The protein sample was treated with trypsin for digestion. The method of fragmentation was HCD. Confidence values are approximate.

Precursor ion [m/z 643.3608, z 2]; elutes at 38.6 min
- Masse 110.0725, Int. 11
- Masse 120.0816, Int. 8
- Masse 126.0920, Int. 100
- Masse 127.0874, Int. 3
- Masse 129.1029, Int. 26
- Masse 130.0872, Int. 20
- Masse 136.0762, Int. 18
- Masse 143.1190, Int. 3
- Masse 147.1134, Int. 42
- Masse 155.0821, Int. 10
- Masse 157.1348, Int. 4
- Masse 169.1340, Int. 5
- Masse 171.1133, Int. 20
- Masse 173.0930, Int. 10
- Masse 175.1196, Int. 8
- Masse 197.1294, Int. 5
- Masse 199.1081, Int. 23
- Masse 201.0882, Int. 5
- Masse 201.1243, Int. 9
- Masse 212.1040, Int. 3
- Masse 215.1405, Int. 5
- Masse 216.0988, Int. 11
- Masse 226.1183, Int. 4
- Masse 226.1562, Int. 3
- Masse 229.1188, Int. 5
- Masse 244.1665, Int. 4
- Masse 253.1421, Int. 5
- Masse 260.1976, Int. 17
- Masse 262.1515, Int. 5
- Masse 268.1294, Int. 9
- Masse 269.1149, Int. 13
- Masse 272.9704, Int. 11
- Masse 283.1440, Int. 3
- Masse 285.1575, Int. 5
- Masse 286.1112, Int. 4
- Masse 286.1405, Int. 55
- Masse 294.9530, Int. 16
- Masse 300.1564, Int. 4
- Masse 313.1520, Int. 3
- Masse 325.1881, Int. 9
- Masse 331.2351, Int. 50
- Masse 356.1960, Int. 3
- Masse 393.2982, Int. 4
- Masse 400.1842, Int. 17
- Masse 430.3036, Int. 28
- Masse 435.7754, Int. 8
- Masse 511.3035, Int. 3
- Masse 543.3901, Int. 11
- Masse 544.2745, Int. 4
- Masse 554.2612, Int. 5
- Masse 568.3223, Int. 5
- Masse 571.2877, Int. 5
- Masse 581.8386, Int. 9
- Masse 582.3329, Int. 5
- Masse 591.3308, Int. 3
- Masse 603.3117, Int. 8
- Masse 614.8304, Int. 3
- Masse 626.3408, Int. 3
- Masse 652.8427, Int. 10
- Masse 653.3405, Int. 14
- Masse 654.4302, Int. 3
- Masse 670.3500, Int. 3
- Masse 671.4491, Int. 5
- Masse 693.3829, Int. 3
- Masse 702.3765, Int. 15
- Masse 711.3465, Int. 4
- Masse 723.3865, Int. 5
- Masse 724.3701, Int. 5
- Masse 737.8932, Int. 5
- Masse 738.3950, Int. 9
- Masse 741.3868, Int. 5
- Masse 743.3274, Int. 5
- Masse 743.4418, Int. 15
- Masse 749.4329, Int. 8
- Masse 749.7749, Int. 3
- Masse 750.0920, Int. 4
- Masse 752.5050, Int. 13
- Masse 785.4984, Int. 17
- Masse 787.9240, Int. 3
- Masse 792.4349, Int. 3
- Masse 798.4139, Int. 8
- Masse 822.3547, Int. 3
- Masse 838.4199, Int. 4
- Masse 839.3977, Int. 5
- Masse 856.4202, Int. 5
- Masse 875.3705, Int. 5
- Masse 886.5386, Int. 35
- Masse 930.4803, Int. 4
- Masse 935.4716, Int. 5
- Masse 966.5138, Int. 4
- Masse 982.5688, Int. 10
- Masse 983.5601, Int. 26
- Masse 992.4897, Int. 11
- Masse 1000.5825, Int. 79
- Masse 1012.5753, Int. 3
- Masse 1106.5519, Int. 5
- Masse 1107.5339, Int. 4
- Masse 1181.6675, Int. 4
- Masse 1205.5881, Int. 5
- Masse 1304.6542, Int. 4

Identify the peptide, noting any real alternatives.
(+42.01)-DKNTNQIVAIK, probability 0.98

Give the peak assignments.
147.1134 y1, 260.1976 y2, 331.2351 y3, 430.3036 y4, 543.3901 y5, 671.4491 y6, 785.4984 y7, 886.5386 y8, 1000.5825 y9, 286.1405 b2, 400.1842 b3, 743.3274 b6, 856.4202 b7, 129.1029 y1-H2O, 130.0872 y1-NH3, 982.5688 y9-H2O, 983.5601 y9-NH3, 268.1294 b2-H2O, 269.1149 b2-NH3, 839.3977 b7-NH3, 143.1190 internal VA-CO, 171.1133 internal VA, 216.0988 internal NT, 356.1960 internal NQI